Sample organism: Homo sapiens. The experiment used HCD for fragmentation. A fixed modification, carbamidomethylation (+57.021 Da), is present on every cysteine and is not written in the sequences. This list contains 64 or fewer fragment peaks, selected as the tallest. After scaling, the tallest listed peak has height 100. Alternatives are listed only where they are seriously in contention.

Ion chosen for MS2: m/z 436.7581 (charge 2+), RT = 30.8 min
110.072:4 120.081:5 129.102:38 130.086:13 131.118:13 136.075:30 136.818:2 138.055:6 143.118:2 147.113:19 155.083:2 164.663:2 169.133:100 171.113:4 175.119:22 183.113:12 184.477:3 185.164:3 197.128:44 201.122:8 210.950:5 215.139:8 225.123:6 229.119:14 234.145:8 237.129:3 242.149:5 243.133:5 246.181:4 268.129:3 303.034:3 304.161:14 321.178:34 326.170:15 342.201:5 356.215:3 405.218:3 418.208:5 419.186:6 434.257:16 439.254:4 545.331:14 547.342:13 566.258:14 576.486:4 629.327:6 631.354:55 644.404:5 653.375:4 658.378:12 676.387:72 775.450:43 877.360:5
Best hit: PVEIISSK
Match confidence: 99%
Mods: none
Formula: C39H69N9O13
Calculated mass: 871.5015 Da
Precursor mass error: +0.2 ppm
Explained intensity: 66%
Cleavages seen: 7 of 7
Species: Homo sapiens
Measured neutral mass: 871.502 Da
Order taken from the database: none
Fragment matches: 129.102 (y1-H2O); 130.086 (y1-NH3); 147.113 (y1); 169.133 (a2); 183.113 (int. IS-H2O); 197.128 (b2); 201.122 (int. IS); 215.139 (int. EI-CO); 225.123 (int. EI-H2O); 229.119 (int. VE); 234.145 (y2); 243.133 (int. EI); 321.178 (y3); 326.170 (b3); 342.201 (int. VEI); 356.215 (int. EII); 434.257 (y4); 439.254 (b4); 547.342 (y5); 658.378 (y6-H2O); 676.387 (y6); 775.450 (y7)